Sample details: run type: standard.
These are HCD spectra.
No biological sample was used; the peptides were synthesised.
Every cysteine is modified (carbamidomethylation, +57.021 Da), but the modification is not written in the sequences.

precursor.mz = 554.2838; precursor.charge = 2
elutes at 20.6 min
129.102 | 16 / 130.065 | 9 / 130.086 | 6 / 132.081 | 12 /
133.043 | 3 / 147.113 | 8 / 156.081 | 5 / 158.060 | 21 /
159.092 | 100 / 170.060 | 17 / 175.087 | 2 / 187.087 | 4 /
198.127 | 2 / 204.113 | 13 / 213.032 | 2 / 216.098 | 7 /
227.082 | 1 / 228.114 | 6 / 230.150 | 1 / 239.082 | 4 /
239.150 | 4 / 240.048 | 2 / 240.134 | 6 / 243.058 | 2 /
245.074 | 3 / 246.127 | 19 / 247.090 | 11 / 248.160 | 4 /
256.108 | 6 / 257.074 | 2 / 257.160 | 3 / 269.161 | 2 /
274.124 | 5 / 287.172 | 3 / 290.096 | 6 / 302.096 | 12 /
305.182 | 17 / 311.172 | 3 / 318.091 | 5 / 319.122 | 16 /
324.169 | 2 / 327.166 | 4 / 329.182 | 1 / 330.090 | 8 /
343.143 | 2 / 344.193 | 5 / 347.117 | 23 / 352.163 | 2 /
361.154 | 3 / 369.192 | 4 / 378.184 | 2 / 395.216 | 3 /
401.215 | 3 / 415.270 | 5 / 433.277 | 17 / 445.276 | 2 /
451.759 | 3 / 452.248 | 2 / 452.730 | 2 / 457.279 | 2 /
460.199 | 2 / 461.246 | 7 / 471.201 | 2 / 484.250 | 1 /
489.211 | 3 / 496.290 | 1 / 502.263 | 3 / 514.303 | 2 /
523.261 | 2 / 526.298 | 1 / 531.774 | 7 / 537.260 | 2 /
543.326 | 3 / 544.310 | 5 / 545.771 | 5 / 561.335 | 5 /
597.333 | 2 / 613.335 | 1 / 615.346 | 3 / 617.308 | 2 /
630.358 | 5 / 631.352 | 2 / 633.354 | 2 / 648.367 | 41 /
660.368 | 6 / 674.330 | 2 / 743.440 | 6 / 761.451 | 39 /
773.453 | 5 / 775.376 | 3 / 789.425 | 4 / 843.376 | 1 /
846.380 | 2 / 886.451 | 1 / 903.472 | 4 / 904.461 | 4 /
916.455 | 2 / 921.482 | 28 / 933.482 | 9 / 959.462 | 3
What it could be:
1. WCISQKGTK 99%
PTMs: only the fixed ones; Theoretical neutral mass: 1106.5543 Da; Intensity explained: 62%; Order not fixed by the main ion series: none
Fragment assignments: y1 = 147.113; y2 = 248.160; y3 = 305.182; y4 = 433.277; y5 = 561.335; y6 = 648.367; y7 = 761.451; y8 = 921.482; y8++ = 461.246; b2 = 347.117; b3 = 460.199; y1-H2O = 129.102; y1-NH3 = 130.086; y2-H2O = 230.150; y3-H2O = 287.172; y4-H2O = 415.270; y5-H2O = 543.326; y5-NH3 = 544.310; y6-H2O = 630.358; y7-H2O = 743.440; y8-H2O = 903.472; y8-NH3 = 904.461; y8-NH3++ = 452.730; b7-NH3 = 843.376; a2 = 319.122; p-NH3++ = 545.771; internal SQ = 216.098; internal CI-CO = 246.127; internal QK = 257.160; internal CI = 274.124; internal ISQ-H2O = 311.172; internal ISQ = 329.182; internal CIS-H2O = 343.143; internal SQK = 344.193; internal CIS = 361.154; internal SQKG = 401.215; internal ISQK = 457.279; internal CISQ = 489.211; immonium C(cam) = 133.043; immonium W = 159.092